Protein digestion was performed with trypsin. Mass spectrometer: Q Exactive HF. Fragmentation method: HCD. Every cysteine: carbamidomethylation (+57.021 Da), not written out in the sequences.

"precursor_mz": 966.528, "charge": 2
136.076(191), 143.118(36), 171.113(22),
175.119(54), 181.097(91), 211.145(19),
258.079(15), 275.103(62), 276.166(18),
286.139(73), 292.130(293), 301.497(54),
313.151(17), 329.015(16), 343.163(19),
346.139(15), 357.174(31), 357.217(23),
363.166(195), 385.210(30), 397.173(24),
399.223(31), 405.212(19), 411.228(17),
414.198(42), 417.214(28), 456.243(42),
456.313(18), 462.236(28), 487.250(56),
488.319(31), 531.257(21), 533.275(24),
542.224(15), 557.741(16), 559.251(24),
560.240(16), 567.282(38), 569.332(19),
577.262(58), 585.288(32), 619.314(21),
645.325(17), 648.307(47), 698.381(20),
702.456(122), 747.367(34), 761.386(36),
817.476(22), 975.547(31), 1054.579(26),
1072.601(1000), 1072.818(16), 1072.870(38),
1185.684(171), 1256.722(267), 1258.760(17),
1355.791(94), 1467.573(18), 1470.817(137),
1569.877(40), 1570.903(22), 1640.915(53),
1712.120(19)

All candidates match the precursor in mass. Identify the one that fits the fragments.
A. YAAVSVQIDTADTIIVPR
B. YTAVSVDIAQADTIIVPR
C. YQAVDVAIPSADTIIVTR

YQAVDVAIPSADTIIVTR, labeled C. Matching b and y ions: 2 for A, 1 for B and 18 for C.

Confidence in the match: secure, 99%
Annotated peaks:
1072.601  y10
292.130  b2
1256.722  y12
363.166  b3
136.076  Y immonium
1185.684  y11
1470.817  y14
702.456  y6
1355.791  y13
286.139  int. AVD
275.103  b2-NH3
577.262  b5
175.119  y1
1640.915  y16
414.198  int. QAVD
1569.877  y15
143.118  int. AV-CO
747.367  b7
585.288  int. PSADTI
975.547  y9
399.223  int. DVAI
488.319  y4
385.210  int. AVDV
462.236  b4
559.251  b5-H2O
171.113  int. AV
817.476  y7
211.145  int. IP
276.166  y2
560.240  b5-NH3
346.139  b3-NH3